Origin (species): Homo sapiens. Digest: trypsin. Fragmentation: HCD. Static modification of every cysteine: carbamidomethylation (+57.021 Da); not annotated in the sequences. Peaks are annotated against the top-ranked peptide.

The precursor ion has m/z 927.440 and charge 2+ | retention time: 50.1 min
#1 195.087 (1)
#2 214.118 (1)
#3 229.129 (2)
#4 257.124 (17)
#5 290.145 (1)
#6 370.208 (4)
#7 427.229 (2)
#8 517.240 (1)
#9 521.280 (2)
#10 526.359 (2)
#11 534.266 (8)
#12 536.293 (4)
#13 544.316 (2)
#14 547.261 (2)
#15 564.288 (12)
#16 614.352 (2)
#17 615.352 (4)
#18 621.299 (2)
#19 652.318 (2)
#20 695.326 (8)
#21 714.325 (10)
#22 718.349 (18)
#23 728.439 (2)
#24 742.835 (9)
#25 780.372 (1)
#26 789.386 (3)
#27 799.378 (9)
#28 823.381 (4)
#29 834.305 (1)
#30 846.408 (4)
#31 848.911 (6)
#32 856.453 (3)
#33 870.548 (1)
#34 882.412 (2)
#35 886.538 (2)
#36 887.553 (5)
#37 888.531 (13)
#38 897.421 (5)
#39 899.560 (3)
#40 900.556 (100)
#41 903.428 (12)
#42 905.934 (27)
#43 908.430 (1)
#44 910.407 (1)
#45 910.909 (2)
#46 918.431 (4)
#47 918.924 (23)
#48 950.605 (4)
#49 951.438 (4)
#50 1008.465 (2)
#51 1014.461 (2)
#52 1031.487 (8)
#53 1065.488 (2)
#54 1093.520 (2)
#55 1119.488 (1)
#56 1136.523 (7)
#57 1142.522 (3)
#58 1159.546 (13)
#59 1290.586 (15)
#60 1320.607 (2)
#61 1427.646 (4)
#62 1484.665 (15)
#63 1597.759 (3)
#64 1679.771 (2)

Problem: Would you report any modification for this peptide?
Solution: Reportable modification: yes; carbamylation on the N-terminus.

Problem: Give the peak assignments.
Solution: {"y2": 290.145, "y4": 534.266, "y5": 621.299, "y6": 718.349, "y7": 789.386, "y8": 846.408, "y9": 903.428, "y10": 1031.487, "y11": 1159.546, "y12": 1290.586, "y13": 1427.646, "y13²⁺": 714.325, "y14": 1484.665, "y14²⁺": 742.835, "y15": 1597.759, "y15²⁺": 799.378, "y16²⁺": 848.911, "b2": 257.124, "b3": 370.208, "b4": 427.229, "b5": 564.288, "b6": 695.326, "b7": 823.381, "b8": 951.438, "b9": 1008.465, "b10": 1065.488, "b11": 1136.523, "b13": 1320.607, "y4-NH3": 517.240, "y10-NH3": 1014.461, "y11-NH3": 1142.522, "b5-NH3": 547.261, "b11-NH3": 1119.488, "a2": 229.129, "a5": 536.293, "p-H2O²⁺": 918.431, "p-NH3²⁺": 918.924, "internal-GH": 195.087}

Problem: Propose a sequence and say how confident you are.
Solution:
1. [+43.0058]-NVLGHMQQGGAPSPFDR 99%

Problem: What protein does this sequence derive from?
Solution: ATP-dependent 6-phosphofructokinase, platelet type (PFKP, Q01813), residues 667 to 683.

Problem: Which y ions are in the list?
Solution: y2, y4, y5, y6, y7, y8, y9, y10, y11, y12, y13, y14, y15 and y16.